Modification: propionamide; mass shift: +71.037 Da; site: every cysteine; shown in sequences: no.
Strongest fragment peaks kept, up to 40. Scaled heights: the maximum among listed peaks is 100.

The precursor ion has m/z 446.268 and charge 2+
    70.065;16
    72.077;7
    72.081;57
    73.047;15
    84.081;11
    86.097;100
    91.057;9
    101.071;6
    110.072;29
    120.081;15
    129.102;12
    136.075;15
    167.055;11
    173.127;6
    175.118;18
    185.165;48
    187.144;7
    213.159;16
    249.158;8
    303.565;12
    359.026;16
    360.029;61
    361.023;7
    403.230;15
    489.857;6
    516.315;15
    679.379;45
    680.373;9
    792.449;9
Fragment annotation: {"175.118": "y1", "403.230": "y3", "516.315": "y4", "679.379": "y5", "792.449": "y6", "213.159": "b2", "185.165": "a2", "72.081": "imm(V)", "86.097": "imm(L/I)", "136.075": "imm(Y)"}
Peptide call: VLYLLDR
Confidence: 0.99
Modified residues: none
Explained intensity: 56%
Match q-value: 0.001

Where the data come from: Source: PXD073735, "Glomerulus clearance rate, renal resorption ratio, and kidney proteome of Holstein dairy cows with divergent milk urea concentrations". Sample species: Bos taurus. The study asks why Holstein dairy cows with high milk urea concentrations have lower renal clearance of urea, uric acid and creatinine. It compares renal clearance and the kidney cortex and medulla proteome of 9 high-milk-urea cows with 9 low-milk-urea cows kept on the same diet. Experimental condition: strain: German Holstein; material: kidney cortex and medulla; medium: total mixed ration, 15% crude protein. The peptides come from proteins digested with trypsin. MS/MS acquired on Q Exactive HF.